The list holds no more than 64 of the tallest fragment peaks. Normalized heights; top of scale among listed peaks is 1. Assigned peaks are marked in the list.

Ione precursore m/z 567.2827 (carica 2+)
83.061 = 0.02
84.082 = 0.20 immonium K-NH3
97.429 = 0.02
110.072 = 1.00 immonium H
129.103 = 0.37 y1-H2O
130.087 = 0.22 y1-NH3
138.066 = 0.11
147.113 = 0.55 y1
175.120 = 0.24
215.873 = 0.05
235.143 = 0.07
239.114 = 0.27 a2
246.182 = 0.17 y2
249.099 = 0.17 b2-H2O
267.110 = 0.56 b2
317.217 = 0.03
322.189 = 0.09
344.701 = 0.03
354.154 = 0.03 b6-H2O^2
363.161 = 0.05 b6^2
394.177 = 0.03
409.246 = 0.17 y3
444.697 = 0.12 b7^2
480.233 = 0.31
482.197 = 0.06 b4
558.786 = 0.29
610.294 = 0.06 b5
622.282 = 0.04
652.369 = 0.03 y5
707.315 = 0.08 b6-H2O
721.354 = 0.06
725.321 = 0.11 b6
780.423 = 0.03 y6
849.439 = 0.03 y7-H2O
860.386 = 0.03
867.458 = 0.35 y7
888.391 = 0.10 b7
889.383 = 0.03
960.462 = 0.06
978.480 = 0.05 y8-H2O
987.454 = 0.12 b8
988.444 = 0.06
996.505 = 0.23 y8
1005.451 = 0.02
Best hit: HESQKDYVK (prob. 0.99)
Modifications: none
Chemical formula: C49H76N14O17
Monoisotopic mass: 1132.5513 Da
Mass error: -0.4 ppm
Explained intensity: 76%
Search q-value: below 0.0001
Protein match: Src substrate cortactin (Cttn, Q60598)
Position in protein: 222-230
Order taken from the database: none

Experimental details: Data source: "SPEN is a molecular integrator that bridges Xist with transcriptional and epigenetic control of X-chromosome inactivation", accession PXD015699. The biological material was derived from Mus musculus. The sample: material: nuclear extract; extract: GFP-trap immunoprecipitate. The proteins were cleaved with trypsin. The instrument was Q Exactive HF-X, and the fragmentation method was HCD.